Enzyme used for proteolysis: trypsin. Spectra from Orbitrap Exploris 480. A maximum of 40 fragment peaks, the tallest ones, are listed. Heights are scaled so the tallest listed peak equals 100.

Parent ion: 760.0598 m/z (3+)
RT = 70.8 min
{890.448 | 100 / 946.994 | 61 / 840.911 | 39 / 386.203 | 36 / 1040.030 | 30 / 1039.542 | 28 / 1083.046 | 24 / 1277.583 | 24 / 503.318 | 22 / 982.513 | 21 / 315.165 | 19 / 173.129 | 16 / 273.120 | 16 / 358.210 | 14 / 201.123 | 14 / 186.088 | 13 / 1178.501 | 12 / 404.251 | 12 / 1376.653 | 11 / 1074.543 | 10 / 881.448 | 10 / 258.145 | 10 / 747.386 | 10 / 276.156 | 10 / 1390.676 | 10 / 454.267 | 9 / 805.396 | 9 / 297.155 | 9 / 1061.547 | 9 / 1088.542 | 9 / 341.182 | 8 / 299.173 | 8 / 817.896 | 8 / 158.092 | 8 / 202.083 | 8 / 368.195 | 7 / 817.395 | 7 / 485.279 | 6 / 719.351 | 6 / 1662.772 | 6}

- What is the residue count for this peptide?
  The peptide has 20 residues.

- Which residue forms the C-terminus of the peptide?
  Lysine, written K.

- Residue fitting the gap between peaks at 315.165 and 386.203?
  Taking the difference yields 71.038, in agreement with alanine (A), residue mass 71.037.

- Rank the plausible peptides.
  LSNAIVANRYDNSLEDVKEK, probability 0.99

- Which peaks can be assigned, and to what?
  158.092 int NA-CO, 173.129 a2, 186.088 int NA, 201.123 b2, 202.083 int SN, 258.145 y2-H2O, 273.120 int SNA, 276.156 y2, 297.155 b3-H2O, 299.173 int NAI, 315.165 b3, 358.210 a4, 368.195 b4-H2O, 386.203 b4, 404.251 y3, 503.318 y4, 747.386 y6, 805.396 y13++, 840.911 y14++, 881.448 y15-H2O++, 890.448 y15++, 946.994 y16++, 982.513 y17++, 1039.542 y18++, 1061.547 y9, 1074.543 y19-NH3++, 1083.046 y19++

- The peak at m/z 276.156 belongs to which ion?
  The ion y2 gives the peak at m/z 276.156; it corresponds to the last 2 residues (EK), charge 1+.

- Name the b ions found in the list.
  b2, b3 and b4.

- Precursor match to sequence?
  Since the calculated m/z is 760.0606, the error works out to -1.1 ppm.